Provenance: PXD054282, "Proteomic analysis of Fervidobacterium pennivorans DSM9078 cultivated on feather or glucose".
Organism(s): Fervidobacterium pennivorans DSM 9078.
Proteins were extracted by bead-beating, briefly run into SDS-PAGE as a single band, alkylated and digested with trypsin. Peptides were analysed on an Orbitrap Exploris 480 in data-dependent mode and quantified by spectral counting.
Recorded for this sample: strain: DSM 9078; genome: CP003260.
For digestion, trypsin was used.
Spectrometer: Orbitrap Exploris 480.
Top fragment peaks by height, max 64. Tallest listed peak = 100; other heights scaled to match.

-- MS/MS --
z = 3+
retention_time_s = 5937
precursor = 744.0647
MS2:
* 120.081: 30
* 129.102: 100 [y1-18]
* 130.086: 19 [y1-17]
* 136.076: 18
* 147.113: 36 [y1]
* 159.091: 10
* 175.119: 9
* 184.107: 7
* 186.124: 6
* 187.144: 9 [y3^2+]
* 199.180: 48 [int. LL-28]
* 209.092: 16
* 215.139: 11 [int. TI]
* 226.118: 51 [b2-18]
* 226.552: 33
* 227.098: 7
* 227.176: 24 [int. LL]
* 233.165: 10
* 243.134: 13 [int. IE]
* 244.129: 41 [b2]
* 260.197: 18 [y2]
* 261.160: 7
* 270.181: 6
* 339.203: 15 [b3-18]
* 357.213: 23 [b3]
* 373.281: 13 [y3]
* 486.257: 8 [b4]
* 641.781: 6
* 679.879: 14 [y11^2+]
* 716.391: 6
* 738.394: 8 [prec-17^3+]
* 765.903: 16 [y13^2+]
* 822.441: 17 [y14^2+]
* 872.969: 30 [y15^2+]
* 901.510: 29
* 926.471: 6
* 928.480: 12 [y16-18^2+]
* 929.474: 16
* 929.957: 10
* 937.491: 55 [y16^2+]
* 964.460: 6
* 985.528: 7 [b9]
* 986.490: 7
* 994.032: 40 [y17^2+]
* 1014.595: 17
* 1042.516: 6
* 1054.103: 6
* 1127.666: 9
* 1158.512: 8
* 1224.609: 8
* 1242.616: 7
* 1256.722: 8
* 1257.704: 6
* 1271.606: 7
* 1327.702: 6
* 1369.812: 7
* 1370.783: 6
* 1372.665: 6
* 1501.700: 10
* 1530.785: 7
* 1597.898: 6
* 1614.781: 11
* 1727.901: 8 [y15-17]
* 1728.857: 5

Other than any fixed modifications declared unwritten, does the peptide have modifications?
No, nothing to report.

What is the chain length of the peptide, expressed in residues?
It has 19 residues.

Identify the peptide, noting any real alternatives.
DKIETIGDLLERTEEDLLK - 99%